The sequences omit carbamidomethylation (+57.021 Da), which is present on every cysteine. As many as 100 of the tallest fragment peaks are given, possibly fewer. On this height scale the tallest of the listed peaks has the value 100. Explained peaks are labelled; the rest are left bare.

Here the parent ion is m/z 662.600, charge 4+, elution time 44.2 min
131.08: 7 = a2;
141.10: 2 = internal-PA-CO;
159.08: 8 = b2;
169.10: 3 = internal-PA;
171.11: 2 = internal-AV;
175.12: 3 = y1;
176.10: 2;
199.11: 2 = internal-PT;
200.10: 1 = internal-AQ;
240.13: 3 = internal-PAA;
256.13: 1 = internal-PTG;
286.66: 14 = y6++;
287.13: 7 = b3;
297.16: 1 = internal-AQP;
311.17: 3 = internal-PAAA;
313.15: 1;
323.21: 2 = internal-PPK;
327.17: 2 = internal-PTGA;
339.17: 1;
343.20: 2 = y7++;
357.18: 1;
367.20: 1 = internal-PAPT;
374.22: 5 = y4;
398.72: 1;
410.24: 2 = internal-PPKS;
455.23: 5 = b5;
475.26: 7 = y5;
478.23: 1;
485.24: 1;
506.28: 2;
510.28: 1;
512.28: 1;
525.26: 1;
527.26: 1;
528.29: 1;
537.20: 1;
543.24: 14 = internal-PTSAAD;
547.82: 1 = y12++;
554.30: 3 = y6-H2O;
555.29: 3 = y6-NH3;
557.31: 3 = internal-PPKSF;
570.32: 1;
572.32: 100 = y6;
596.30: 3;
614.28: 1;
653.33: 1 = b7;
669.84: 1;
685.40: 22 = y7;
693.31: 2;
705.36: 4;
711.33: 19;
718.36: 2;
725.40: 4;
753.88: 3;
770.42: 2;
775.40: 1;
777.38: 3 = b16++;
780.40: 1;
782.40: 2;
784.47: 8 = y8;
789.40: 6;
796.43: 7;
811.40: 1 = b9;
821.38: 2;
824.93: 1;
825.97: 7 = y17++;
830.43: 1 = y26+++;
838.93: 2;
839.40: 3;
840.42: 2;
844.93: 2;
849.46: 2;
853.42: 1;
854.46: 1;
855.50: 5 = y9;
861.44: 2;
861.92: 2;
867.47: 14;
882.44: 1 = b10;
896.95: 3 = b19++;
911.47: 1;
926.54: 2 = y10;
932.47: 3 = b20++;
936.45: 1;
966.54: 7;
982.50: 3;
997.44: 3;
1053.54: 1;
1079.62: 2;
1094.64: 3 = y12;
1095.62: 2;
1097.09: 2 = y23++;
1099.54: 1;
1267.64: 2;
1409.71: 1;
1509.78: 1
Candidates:
1) SAQPAPTSAADPPKSFPAAAVLPTGAAR (99%)
Modifications: none
Molecular formula: C117H187N33O37
Calculated mass: 2646.3766 Da
Share of listed intensity explained: 66%
Cleavages seen: 16 of 27
Order not fixed by the main ion series: S1-A2, P4-A5, P6-T7, S8-A9, P12-F16, P17-A18, G25-A27

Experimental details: The biological material was derived from Homo sapiens. Protein digestion was performed with trypsin. Frag. method: HCD.